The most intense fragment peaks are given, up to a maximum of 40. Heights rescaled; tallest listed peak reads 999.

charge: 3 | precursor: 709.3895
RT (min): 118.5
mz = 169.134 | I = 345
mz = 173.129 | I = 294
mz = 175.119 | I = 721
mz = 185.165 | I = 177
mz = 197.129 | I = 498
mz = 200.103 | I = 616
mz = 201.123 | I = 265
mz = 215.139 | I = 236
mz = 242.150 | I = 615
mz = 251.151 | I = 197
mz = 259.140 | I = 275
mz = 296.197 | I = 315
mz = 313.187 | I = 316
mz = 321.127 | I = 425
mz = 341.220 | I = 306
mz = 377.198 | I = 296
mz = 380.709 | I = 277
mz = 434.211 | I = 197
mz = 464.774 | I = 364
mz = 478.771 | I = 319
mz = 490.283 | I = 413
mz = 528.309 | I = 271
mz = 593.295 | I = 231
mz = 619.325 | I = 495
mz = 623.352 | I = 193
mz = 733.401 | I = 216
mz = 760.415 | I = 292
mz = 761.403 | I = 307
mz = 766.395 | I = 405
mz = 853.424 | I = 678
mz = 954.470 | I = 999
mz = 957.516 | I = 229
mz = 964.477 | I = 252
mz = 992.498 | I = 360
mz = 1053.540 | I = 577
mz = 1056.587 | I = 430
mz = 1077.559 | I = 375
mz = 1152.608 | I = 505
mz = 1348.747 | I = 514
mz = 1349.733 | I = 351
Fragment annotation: 175.119 [y1], 377.198 [y3], 490.283 [y4], 619.325 [y5], 766.395 [y6], 853.424 [y7], 954.470 [y8], 1053.540 [y9], 1152.608 [y10], 1348.747 [y12], 623.352 [b6-H2O], 760.415 [b7-H2O], 761.403 [b7-NH3], 380.709 [b7-H2O^2], 957.516 [b9-NH3], 478.771 [b9-H2O^2], 1056.587 [b10-NH3], 528.309 [b10-H2O^2], 259.140 [a3], 169.134 [internal PV-CO], 173.129 [internal VT-CO], 197.129 [internal PV], 201.123 [internal VT], 215.139 [internal TL], 242.150 [internal LQ], 251.151 [internal IH], 296.197 [internal PVV]
Best match: QGTLQIHPVVVTSFEIAMR
Confidence in the match: firm
Modifications: none
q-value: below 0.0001
Source protein: Lymphocyte-specific helicase (Hells, Q60848)
Protein positions: 303-321
Residues the ladder does not order: Q1-H7, P8-V9, A17-M18

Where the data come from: Source organism: Mus musculus. The study asks how L-2-hydroxyglutarate made by the testis-specific lactate dehydrogenase C affects centromeres and heterochromatin during male meiosis. This dataset compares whole-cell proteomes of FACS-sorted leptotene/zygotene cells with pachytene/diplotene/diakinesis germ cells from reporter mouse testes, with five to six replicates per stage. Proteolytic enzyme: trypsin. Instrument: Q Exactive Plus, HCD.